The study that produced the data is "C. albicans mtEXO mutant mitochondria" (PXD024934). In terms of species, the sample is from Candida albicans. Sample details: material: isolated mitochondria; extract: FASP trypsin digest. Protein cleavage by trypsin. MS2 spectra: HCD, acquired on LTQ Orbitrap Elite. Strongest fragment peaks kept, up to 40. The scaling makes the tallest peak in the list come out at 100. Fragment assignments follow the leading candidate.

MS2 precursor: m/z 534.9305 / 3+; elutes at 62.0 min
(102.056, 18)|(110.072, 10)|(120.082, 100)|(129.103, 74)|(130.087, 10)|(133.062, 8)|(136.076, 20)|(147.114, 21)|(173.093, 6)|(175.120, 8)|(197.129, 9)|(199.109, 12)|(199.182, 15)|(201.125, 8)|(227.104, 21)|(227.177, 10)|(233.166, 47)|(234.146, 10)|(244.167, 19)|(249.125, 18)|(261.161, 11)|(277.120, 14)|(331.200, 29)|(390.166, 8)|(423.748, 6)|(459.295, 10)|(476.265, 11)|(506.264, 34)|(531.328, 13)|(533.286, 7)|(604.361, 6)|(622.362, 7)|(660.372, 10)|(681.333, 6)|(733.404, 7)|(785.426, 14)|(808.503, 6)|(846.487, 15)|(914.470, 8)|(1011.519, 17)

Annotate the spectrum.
{"102.056": "E immonium", "120.082": "F immonium", "129.103": "y1-H2O", "130.087": "y1-NH3", "136.076": "Y immonium", "147.114": "y1", "199.109": "int(PE-CO)", "227.104": "int(PE)", "233.166": "a2", "234.146": "y2", "249.125": "int(FE-CO)", "261.161": "b2", "277.120": "int(FE)", "331.200": "y3", "390.166": "int(PEY)", "459.295": "y4", "506.264": "y8++", "622.362": "y5", "681.333": "int(PEYYK)", "785.426": "y6", "914.470": "y7", "1011.519": "y8"}

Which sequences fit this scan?
1. LFESDPEYYKPSK: near certain

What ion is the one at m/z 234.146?
m/z 234.146 is identified as y2, representing the last 2 residues (SK), charge 1+.